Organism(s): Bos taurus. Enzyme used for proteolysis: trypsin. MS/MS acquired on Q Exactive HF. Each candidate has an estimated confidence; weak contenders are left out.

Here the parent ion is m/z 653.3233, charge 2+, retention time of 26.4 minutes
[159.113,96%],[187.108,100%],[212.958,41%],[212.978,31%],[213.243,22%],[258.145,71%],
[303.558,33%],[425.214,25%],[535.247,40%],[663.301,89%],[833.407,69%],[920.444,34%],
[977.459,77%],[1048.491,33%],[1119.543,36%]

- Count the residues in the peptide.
  It has 15 residues.

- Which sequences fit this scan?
  - SVAAGSGLGASGTDR 0.99

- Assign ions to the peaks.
  - 187.108: b2
- 159.113: a2
- 663.301: y7
- 977.459: y11
- 258.145: b3
- 833.407: y9
- 535.247: y5
- 1119.543: y13
- 920.444: y10
- 1048.491: y12

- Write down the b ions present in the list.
  b2 and b3.

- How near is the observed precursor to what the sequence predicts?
  The mass error is 0.0 ppm, as the calculated m/z is 653.3233.

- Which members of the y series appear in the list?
  y5, y7, y9, y10, y11, y12 and y13.